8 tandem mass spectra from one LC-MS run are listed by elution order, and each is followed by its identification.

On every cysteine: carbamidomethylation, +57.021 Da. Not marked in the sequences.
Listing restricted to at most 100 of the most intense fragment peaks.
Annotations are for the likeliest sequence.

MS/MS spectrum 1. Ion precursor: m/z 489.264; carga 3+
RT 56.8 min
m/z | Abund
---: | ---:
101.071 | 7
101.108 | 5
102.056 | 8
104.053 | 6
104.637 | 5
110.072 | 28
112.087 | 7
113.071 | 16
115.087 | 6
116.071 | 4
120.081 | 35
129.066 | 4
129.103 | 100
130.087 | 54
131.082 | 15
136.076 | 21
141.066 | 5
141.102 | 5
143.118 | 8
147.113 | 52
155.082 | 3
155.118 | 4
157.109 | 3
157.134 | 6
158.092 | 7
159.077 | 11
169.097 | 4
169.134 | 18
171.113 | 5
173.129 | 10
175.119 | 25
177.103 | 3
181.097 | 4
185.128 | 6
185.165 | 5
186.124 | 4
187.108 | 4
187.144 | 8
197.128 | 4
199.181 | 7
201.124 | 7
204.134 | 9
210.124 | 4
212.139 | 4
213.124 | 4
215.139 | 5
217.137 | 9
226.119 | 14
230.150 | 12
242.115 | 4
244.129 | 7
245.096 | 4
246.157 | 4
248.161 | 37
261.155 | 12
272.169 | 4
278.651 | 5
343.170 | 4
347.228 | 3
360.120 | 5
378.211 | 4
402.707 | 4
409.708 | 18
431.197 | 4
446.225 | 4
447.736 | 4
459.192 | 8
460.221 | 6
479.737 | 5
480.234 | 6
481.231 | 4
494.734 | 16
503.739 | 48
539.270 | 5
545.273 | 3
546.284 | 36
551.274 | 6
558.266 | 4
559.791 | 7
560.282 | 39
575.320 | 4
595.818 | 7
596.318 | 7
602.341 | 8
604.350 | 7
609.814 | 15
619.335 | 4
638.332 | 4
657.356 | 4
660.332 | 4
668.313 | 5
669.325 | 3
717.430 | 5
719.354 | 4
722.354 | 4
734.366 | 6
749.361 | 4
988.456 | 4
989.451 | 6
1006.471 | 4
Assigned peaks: y1-H2O 129.103 | y1-NH3 130.087 | y1 147.113 | b8²⁺ 503.739 | b9²⁺ 560.282 | y2 248.161 | immonium F 120.081 | b8-H2O²⁺ 494.734 | b10²⁺ 609.814 | y2-H2O 230.150 | immonium E 102.056 | immonium R-NH3 112.087 | b8-NH3 989.451 | b7²⁺ 460.221 | b9-H2O²⁺ 551.274 | immonium K 101.108 | b5-NH3 668.313 | b4²⁺ 278.651 | b4-NH3 539.270 | y2-NH3²⁺ 116.071 | b8-H2O 988.456 | b5²⁺ 343.170 | b11²⁺ 660.332 | b8 1006.471 | b2²⁺ 157.109 | y3 347.228
Proposed peptide: RRNEEFSSIVTK - firm, 99%

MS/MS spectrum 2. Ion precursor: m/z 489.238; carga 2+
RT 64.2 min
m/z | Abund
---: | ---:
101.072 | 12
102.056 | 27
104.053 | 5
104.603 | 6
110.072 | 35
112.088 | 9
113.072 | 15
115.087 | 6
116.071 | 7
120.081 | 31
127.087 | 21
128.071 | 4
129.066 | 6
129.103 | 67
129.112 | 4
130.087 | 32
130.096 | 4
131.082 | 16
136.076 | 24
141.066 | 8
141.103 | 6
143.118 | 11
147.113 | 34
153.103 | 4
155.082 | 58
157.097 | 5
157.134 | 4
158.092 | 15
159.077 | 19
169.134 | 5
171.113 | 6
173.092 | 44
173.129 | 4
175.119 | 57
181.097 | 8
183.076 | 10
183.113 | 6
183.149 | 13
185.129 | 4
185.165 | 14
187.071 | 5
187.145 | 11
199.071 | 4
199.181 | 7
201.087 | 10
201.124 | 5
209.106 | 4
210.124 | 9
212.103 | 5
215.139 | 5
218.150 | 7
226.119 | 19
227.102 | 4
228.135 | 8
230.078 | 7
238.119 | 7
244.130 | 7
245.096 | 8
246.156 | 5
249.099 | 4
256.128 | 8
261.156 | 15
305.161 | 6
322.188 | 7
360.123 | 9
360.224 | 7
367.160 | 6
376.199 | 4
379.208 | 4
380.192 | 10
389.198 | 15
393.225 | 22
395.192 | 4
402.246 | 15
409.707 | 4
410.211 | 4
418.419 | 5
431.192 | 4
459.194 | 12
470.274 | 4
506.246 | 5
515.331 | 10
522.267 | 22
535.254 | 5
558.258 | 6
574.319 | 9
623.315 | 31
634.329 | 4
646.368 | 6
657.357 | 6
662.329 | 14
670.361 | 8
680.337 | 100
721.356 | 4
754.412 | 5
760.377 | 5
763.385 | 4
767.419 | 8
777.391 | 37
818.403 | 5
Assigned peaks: y6 680.337 | y1 175.119 | a2 173.092 | y7 777.391 | immonium F 120.081 | y5 623.315 | a1 102.056 | y3 393.225 | y4 522.267 | int. APG 226.119 | y1-NH3 158.092 | y7²⁺ 389.198 | y6-H2O 662.329 | b2-H2O 183.076 | b2 201.087 | y7-H2O²⁺ 380.192 | immonium R-NH3 112.088 | y2 322.188 | y2-NH3 305.161 | y3-NH3 376.199 | immonium R 129.112
Proposed peptide: EAPGTEAFR - firm, 99%
Probable co-eluting peptide: GTPM[Oxidation]DVVNK (2+), giving y1 147.113 | b2 159.077 | b3 256.128 | y2 261.156 | y3 360.224 | y5 574.319 | y6 721.356 | y7 818.403

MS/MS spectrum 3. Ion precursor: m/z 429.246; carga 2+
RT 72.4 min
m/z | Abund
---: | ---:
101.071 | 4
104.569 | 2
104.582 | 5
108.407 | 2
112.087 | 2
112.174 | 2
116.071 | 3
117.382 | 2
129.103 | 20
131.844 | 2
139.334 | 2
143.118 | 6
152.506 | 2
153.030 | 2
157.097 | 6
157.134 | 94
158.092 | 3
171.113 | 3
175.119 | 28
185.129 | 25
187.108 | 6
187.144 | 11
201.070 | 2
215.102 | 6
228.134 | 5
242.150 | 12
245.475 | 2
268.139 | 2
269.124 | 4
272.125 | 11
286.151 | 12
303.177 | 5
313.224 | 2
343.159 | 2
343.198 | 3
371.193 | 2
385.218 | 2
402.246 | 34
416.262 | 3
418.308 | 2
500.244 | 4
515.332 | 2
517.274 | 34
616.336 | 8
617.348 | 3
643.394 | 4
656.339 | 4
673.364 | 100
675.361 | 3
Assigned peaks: y6 673.364 | a2 157.134 | y4 517.274 | y3 402.246 | y1 175.119 | b2 185.129 | int. GV-CO 129.103 | y2-NH3 286.151 | b3 242.150 | int. GVD 272.125 | y5 616.336 | int. VD 215.102 | int. VD-CO 187.108 | int. LG-CO 143.118 | int. GV 157.097 | y2 303.177 | int. VQ 228.134 | immonium Q 101.071 | y6-NH3 656.339 | y4-NH3 500.244 | int. LG 171.113 | y1-NH3 158.092 | int. GVDV 371.193 | immonium R-NH3 112.087 | int. DVQ 343.159 | y3-NH3 385.218
Proposed peptide: ALGVDVQR - firm, 99%

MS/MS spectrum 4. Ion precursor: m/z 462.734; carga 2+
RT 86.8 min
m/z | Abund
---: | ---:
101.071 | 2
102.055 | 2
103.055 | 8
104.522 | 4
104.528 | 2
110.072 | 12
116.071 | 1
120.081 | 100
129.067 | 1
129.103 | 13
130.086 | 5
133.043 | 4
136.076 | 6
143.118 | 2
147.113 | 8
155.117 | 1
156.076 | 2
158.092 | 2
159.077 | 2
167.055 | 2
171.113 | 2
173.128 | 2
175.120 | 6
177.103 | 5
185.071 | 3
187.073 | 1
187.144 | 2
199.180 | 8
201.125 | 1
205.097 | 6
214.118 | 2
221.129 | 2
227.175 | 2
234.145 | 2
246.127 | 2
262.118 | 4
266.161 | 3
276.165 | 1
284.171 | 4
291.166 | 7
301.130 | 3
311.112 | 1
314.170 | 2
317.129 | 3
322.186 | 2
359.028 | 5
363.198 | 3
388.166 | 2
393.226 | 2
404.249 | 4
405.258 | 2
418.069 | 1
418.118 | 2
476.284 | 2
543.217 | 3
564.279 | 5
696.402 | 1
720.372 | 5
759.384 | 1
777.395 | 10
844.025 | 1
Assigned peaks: immonium F 120.081 | y1-H2O 129.103 | y8 777.395 | y1 147.113 | y3 291.166 | b2 205.097 | y5 564.279 | y1-NH3 130.086 | y7 720.372 | a2 177.103 | immonium C(cam) 133.043 | b3 262.118 | y4 404.249 | int. GVC 317.129 | y2 234.145 | int. LG 171.113 | int. LG-CO 143.118 | int. GGV 214.118 | y8-H2O 759.384
Proposed peptide: FGGVCLGSK - firm, 99%

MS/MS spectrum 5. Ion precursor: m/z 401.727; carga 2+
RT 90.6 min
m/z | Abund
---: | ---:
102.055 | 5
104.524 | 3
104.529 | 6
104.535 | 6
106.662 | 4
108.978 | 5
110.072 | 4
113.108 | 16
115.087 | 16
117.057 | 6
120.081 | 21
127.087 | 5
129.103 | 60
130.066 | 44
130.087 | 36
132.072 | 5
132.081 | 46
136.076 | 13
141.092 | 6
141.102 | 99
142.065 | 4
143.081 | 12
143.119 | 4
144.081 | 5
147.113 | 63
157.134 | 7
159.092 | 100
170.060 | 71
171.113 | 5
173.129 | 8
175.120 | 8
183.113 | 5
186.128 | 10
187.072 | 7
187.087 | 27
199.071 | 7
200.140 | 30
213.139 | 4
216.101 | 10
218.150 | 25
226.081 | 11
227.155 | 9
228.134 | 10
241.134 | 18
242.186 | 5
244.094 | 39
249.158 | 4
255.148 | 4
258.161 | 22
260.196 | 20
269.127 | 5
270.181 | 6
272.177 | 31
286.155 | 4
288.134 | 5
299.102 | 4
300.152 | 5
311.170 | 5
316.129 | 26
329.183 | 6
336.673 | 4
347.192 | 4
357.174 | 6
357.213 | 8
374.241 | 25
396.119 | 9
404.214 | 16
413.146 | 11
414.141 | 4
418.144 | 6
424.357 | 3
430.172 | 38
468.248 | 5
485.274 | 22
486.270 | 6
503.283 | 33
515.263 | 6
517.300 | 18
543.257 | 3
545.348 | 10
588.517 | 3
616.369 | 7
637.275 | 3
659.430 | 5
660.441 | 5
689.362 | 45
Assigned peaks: immonium W 159.092 | y1 147.113 | y1-H2O 129.103 | y1-NH3 130.087 | y2-H2O 200.140 | y2 218.150 | a2 258.161 | y5 517.300 | y4 404.214 | y6 616.369 | int. VLG 270.181 | y3-H2O 329.183 | immonium E 102.055 | y3 347.192 | b2 286.155
Proposed peptide: WVLGEAK - firm, 99%

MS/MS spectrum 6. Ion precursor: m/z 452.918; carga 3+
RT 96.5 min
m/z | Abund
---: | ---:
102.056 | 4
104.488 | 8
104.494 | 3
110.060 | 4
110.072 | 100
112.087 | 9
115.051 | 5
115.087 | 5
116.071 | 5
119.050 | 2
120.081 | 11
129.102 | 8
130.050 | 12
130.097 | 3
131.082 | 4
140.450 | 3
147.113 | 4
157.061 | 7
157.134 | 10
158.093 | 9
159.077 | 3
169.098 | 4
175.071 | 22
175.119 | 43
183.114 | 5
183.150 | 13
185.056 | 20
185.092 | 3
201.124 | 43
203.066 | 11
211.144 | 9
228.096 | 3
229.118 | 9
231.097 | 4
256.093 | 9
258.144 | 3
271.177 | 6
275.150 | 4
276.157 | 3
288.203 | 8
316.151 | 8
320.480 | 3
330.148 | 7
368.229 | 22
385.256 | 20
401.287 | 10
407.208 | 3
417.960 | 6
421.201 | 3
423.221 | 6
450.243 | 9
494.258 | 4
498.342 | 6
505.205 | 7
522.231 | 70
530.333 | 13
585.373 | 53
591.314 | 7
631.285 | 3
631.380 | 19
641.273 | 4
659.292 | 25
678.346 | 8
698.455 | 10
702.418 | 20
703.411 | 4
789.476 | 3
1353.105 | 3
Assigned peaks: immonium H 110.072 | b4 522.231 | y5 585.373 | y1 175.119 | int. IS 201.124 | b5 659.292 | y3-NH3 368.229 | y3 385.256 | int. LP-CO 183.150 | y6 698.455 | int. LP 211.144 | immonium R-NH3 112.087 | y1-NH3 158.093 | y2 288.203 | b5²⁺ 330.148 | b4-NH3 505.205 | y2-NH3 271.177 | y4 498.342 | int. IS-H2O 183.114 | b3 407.208 | b7-H2O²⁺ 421.201
Proposed peptide: RYSDHISLPIR - firm, 99%
Probable co-eluting peptide: DSATELLR (2+), giving b2 203.066 | y3 401.287 | y4 530.333 | y5 631.380 | y6 702.418

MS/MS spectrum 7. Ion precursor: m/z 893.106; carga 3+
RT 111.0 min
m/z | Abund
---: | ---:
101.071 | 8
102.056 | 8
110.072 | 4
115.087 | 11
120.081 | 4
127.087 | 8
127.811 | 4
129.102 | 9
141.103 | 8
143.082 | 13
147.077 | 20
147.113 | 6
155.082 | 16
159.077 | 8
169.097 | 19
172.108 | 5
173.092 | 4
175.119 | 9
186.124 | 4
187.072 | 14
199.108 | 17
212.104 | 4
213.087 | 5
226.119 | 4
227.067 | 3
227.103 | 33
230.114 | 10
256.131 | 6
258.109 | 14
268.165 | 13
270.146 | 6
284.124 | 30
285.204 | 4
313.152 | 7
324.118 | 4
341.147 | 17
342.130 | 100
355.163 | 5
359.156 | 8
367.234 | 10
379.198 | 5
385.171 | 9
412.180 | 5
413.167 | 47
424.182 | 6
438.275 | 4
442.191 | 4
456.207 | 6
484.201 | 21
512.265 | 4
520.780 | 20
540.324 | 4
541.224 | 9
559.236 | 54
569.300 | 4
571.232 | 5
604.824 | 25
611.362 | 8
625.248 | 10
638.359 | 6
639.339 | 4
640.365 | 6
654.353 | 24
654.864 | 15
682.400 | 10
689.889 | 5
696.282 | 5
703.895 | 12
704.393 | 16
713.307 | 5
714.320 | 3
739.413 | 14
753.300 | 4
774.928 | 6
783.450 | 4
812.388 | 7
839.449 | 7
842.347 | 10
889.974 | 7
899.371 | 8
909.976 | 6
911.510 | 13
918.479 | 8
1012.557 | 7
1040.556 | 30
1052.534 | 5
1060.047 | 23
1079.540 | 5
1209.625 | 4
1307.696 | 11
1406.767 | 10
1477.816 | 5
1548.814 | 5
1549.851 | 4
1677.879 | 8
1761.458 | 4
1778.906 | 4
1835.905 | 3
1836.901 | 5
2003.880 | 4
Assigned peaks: int. PED 342.130 | y6 559.236 | int. GEPE 413.167 | b10 1040.556 | int. PGE 284.124 | b12²⁺ 604.824 | b13²⁺ 654.353 | b22²⁺ 1060.047 | int. PEDAA 484.201 | b10²⁺ 520.780 | y2 147.077 | int. GPGE 341.147 | b14²⁺ iso1 704.393 | b15²⁺ 739.413 | int. DAA 258.109 | b9 911.510 | int. PAV 268.165 | b14²⁺ 703.895 | b13 1307.696 | b14 1406.767 | int. SAA 230.114 | int. PGEPED 625.248 | int. PAVV 367.234 | b7 682.400 | y9 842.347 | int. ETGP 385.171 | y6-H2O 541.224 | y10 899.371 | b6 611.362 | int. TQE 359.156 | b17 1677.879 | immonium Q 101.071 | b19²⁺ 918.479 | immonium E 102.056 | b18²⁺ 889.974 | int. TGPG 313.152 | a10 1012.557 | b17²⁺ 839.449 | b19-NH3²⁺ 909.976 | int. PSA 256.131 | b16²⁺ 774.928 | int. TQEP 456.207 | b15 1477.816 | int. QEP 355.163 | b11²⁺ 569.300 | int. PED-H2O 324.118 | b8 783.450 | int. GPG 212.104 | b2 285.204 | b5 540.324 | b18 1778.906 | b10-NH3²⁺ 512.265
Proposed peptide: RKPSAAATQEPAVVAAETGPGEPEDAAG - firm, 99%

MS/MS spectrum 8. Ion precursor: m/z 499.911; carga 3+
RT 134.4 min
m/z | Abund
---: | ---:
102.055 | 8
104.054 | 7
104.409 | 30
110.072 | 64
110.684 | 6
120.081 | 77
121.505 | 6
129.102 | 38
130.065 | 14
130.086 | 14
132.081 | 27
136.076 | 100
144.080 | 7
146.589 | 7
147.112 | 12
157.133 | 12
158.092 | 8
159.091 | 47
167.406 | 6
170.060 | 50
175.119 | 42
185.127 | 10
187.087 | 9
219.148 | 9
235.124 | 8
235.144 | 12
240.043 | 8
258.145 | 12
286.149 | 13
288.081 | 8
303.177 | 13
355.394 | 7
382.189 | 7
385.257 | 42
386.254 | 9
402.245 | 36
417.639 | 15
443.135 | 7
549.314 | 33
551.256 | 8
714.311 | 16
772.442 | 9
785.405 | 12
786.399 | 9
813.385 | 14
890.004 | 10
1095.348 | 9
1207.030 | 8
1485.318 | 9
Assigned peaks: immonium Y 136.076 | immonium H 110.072 | immonium W 159.091 | y1-H2O 129.102 | y6 714.311 | y7 813.385 | y1-NH3 130.086 | y2-H2O 258.145 | y1 147.112 | y5 551.256 | immonium E 102.055 | immonium M 104.054
Proposed peptide: WYVVHVYSGMEK - good, 90%

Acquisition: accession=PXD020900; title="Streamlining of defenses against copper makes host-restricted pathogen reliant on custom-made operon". The material is from Bordetella bronchiseptica. The study examines how Bordetella species cope with copper excess. Bacteria grown in Stainer-Scholte medium with or without 2 mM CuSO4 were analysed by shotgun proteomics of soluble and insoluble fractions to find copper-induced proteins. Experimental condition: material: cells; medium: Stainer-Scholte medium. The enzyme used for digestion was trypsin. Acquisition instrument: Q Exactive.